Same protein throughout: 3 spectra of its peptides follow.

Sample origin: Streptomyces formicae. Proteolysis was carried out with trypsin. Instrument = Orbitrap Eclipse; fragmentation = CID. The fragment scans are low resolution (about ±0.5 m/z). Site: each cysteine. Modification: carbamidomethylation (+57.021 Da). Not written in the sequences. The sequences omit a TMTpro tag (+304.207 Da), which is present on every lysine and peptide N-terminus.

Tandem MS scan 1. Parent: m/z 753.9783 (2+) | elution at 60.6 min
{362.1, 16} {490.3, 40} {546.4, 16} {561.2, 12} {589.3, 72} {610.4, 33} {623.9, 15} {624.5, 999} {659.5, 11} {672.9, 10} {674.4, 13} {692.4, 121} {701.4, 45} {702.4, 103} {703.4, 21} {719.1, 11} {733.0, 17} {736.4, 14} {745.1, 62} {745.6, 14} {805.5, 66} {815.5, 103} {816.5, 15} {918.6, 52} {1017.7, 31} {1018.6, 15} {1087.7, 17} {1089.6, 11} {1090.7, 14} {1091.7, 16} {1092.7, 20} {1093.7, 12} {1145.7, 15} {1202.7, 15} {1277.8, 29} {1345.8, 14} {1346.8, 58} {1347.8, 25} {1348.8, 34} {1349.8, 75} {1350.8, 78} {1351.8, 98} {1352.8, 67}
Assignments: [(490.3, "b2+"), (589.3, "b3+"), (624.5, "b6++"), (692.4, "y4+"), (701.4, "b8++"), (702.4, "b4+"), (703.4, "b4+ 13C"), (745.1, "precursor-H2O++"), (805.5, "y5+"), (815.5, "b5+"), (816.5, "b5+ 13C"), (918.6, "y6+"), (1017.7, "y7+"), (1018.6, "y7+ 13C")]
Top hit: GQVIIKPGS [0.99]

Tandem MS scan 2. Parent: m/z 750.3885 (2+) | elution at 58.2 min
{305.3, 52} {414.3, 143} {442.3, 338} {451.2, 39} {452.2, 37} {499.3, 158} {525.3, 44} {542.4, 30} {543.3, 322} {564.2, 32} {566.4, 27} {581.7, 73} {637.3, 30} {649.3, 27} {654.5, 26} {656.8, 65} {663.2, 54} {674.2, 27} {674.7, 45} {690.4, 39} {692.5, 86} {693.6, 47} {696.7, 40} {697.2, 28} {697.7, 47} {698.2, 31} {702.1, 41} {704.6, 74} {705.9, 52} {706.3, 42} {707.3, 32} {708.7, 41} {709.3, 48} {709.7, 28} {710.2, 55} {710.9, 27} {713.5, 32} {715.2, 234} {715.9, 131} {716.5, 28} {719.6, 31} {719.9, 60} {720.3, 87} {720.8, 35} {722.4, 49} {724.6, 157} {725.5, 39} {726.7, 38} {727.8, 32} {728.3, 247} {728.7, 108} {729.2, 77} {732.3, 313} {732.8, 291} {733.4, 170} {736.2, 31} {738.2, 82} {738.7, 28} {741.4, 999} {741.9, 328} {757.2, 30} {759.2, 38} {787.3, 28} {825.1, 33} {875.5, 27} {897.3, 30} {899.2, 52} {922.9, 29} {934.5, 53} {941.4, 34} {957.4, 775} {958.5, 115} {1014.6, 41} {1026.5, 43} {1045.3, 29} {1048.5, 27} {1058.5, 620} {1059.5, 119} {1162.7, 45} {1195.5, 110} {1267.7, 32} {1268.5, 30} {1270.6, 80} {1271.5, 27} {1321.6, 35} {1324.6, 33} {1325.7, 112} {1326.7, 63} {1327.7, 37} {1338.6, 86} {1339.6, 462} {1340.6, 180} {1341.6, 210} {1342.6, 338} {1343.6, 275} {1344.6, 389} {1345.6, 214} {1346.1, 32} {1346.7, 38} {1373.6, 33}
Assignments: [(414.3, "a1+"), (442.3, "b1+"), (452.2, "y3+"), (525.3, "b2-H2O+"), (543.3, "b2+"), (741.4, "precursor-H2O++"), (934.5, "b5+"), (957.4, "y7+"), (958.5, "y7+ 13C"), (1048.5, "b6+"), (1058.5, "y8+"), (1059.5, "y8+ 13C"), (1162.7, "b7+"), (1325.7, "b8+"), (1326.7, "b8+ 13C")]
Top hit: HTPFFNNYR [0.99]

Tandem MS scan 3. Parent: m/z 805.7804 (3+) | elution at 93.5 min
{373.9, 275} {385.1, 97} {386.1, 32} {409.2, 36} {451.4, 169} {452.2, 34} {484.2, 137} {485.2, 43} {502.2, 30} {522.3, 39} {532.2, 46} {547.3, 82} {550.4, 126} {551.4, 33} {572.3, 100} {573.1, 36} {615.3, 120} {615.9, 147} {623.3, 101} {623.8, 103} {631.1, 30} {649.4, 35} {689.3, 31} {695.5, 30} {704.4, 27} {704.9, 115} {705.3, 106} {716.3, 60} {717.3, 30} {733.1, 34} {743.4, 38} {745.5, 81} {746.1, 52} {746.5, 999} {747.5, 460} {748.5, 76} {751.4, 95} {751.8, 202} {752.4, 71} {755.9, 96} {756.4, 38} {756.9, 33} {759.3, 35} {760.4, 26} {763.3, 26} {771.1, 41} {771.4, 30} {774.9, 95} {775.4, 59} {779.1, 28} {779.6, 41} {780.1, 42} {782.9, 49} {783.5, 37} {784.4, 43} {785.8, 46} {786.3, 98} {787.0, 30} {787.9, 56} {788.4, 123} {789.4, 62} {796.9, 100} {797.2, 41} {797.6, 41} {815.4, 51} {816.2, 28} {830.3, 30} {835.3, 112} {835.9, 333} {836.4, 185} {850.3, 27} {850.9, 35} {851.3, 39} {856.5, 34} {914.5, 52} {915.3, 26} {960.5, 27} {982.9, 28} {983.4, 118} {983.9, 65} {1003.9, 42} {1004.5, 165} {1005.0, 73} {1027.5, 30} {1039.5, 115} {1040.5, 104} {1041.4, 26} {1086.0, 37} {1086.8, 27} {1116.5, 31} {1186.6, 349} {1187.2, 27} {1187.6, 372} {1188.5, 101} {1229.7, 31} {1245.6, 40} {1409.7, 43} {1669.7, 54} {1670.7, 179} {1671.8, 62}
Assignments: [(373.9, "y4++"), (451.4, "y1+"), (452.2, "y1+ 13C"), (550.4, "y2+"), (551.4, "y2+ 13C"), (615.3, "y9++"), (649.4, "y3+"), (746.5, "y4+"), (786.3, "b11++"), (835.9, "b12++"), (983.4, "b15++"), (1039.5, "b6+"), (1186.6, "b7+"), (1229.7, "y9+"), (1669.7, "b12+")]
Top hit: LLSEYEFPGDDVPVVK [0.99]

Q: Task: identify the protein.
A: Elongation factor Tu (tuf, A0A291QDM5).

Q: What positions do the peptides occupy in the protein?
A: LLSEYEFPGDDVPVVK (159-174), GQVIIKPGS (293-301), HTPFFNNYR (323-331).

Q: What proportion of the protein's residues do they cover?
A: 34 of 397 residues, which is 9%.